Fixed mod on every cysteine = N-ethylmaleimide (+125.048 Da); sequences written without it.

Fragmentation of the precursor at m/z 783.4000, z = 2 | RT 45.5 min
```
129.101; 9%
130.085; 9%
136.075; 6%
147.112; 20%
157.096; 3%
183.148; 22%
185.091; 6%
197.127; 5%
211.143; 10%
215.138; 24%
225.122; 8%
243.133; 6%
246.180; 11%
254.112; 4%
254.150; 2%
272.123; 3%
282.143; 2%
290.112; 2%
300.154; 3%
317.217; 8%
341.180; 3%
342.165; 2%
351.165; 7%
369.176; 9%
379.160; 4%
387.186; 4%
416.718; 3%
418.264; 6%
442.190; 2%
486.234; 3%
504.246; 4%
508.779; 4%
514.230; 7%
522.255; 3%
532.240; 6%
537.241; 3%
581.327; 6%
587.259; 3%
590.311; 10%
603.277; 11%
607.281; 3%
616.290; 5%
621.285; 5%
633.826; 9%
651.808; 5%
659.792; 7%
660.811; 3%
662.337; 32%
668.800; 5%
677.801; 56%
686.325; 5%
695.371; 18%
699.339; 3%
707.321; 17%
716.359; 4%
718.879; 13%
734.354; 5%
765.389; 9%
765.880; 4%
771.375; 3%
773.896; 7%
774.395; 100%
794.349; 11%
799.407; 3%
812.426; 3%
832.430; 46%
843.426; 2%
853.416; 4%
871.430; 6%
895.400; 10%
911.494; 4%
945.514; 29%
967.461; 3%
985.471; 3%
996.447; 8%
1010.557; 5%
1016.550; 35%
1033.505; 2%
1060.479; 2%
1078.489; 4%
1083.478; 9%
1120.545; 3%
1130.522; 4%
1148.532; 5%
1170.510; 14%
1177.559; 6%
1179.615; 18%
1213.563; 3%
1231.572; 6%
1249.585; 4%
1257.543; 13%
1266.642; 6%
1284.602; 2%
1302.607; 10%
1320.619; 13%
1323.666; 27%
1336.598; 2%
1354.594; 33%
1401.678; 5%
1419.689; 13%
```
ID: ELGSYALHNYTAVK
Reliability: high
Chemical formula: C71H108N18O22; Monoisotopic mass: 1564.7886 Da; Cleavages seen: 13 of 13; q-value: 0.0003
Fragment ions: 129.101 -> y1-H2O | 130.085 -> y1-NH3 | 136.075 -> imm(Y) | 147.112 -> y1 | 215.138 -> a2 | 225.122 -> b2-H2O | 243.133 -> b2 | 246.180 -> y2 | 282.143 -> b3-H2O | 300.154 -> b3 | 317.217 -> y3 | 369.176 -> b4-H2O | 379.160 -> int NYT | 387.186 -> b4 | 416.718 -> y7++ | 418.264 -> y4 | 508.779 -> y9++ | 532.240 -> b5-H2O | 581.327 -> y5 | 590.311 -> y10++ | 603.277 -> b6-H2O | 616.290 -> b11-H2O++ | 621.285 -> b6 | 633.826 -> y11++ | 651.808 -> b12-H2O++ | 660.811 -> b12++ | 662.337 -> y12++ | 695.371 -> y6 | 716.359 -> b7-H2O | 718.879 -> y13++ | 774.395 -> prec-H2O++ | 832.430 -> y7 | 853.416 -> b8-H2O | 871.430 -> b8 | 945.514 -> y8 | 967.461 -> b9-H2O | 985.471 -> b9 | 1016.550 -> y9 | 1120.545 -> a10 | 1130.522 -> b10-H2O | 1148.532 -> b10 | 1179.615 -> y10 | 1231.572 -> b11-H2O | 1249.585 -> b11 | 1266.642 -> y11 | 1302.607 -> b12-H2O | 1320.619 -> b12 | 1323.666 -> y12 | 1401.678 -> b13-H2O | 1419.689 -> b13

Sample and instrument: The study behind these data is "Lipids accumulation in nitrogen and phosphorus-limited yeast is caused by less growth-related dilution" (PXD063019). Species listed for the study: Yarrowia lipolytica and Rhodotorula toruloides. Experimental condition: strain: IFO0880; material: cells; method: label-free data-dependent acquisition, Orbitrap Fusion Lumos. The peptides result from digestion with trypsin. Fragment ions were generated by HCD.